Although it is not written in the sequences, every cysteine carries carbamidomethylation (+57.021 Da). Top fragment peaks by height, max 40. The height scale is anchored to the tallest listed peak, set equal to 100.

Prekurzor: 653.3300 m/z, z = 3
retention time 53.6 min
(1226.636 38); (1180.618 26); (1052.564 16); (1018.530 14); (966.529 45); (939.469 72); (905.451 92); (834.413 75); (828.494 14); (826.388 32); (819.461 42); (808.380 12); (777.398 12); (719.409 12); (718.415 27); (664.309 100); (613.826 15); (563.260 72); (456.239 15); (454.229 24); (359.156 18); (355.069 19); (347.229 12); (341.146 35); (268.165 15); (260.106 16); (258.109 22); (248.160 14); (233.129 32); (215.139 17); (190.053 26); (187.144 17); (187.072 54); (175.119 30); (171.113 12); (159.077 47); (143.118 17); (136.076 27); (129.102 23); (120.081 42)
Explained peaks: 175.119 -> y1+ | 563.260 -> y5+ | 664.309 -> y6+ | 777.398 -> y7+ | 834.413 -> y8+ | 905.451 -> y9+ | 1018.530 -> y10+ | 826.388 -> b8+ | 939.469 -> b9+ | 1052.564 -> b10+ | 1180.618 -> b12+ | 808.380 -> b8-H2O+ | 129.102 -> a2+ | 143.118 -> int GI-CO | 159.077 -> int TG | 171.113 -> int GI | 187.144 -> int IT-CO | 215.139 -> int IT | 260.106 -> int GMA
Sequence: GVMISHSNIIAGITGMAER at M+1 (prob. 0.90)
Modified residues: none
Formula: C82H141N25O26S2
Theoretical neutral mass: 1955.9921 Da
Cleavages seen: 8 of 18
Source protein: Fatty acid CoA ligase Acsl3 (ACSL3, O95573)
Neutral mass: 1956.968 Da (M+1 peak)

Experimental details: Source species: Homo sapiens. The proteins were cleaved with trypsin. The experiment used HCD for fragmentation.